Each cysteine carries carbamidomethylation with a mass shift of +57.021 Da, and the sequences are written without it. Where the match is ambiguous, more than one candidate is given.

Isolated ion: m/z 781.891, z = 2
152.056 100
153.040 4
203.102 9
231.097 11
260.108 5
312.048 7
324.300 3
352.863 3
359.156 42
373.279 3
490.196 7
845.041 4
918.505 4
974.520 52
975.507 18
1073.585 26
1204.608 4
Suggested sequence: TEQMVGTEQADLIK
Match confidence: fairly high, 90%
Mods: none
Intensity explained: 53%
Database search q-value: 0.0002
Source protein: Piwi-like protein (sago-1, A0A0T7CIX3)
Taxon: Caenorhabditis elegans
Precursor neutral mass: 1561.767 Da
What each peak is: 203.102 a2 | 231.097 b2 | 260.108 int(QM) | 359.156 b3 | 373.279 y3 | 490.196 b4 | 974.520 y9 | 1073.585 y10 | 1204.608 y11

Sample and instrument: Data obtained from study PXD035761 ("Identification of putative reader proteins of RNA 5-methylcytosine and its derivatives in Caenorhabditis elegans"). Organism: Caenorhabditis elegans. Recorded for this sample: material: whole worm lysate, RNA bait pulldown; time: gravid adult; medium: NGM plates with E. coli HB101. Protease used: trypsin. The instrument used was Q Exactive. Fragment m/z values are singly charged equivalents where a charge could be assigned, and as recorded otherwise.